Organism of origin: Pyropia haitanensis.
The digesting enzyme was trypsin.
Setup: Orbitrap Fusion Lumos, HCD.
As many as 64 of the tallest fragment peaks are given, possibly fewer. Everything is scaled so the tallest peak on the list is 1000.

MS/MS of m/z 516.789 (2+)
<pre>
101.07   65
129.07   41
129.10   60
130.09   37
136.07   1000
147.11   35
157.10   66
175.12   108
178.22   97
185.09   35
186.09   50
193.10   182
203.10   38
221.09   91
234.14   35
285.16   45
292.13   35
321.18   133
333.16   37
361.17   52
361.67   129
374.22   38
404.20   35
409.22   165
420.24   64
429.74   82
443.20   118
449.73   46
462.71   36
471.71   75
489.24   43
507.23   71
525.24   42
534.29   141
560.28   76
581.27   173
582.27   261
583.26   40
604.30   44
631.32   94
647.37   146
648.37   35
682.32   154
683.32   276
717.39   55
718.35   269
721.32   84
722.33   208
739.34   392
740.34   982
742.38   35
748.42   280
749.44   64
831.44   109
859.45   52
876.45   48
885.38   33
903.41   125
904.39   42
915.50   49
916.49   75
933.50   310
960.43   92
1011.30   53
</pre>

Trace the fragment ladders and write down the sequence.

For precursor m/z 516.789 and charge 2+: neutral mass 1031.563 Da.

From the C-terminus, the y series, with water plus one proton (19.018) as its origin:
y1 147.11: +128.09 = K
y2 234.14: +87.03 = S
y3 321.18: +87.04 = S
y4 420.24: +99.06 = V
y5 534.29: +114.05 = N
y6 647.37: +113.08 = L/I
y7 748.42: +101.05 = T
y9 933.50: +185.08 = a gap that fits A + N, or G + Q (order open)
Subtract the last y ion from the whole peptide (MH+): 99.07 = V

b ladder as read from the N-terminus, with a proton (1.007) as the base:
b 157.10: +156.09 = a gap that fits R, or G + V (order open)
b 285.16: +128.06 = Q

Joining the ladders at b 157.10 and y 933.50: 57.02 = G

The spectrum matches VGQTINVSSK, whose calculated mass is 1031.561 Da. The steps do not tell L from I, so the letters chosen there are not shown by the ladders.

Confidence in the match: 0.99
Fragment matches: y1 = 147.11; y2 = 234.14; y3 = 321.18; y4 = 420.24; y5 = 534.29; y6 = 647.37; y7 = 748.42; y9 = 933.50; b2 = 157.10; b3 = 285.16; y1-NH3 = 130.09; y8-NH3 = 859.45; y8-H2O²⁺ = 429.74; a2 = 129.10; imm(Q) = 101.07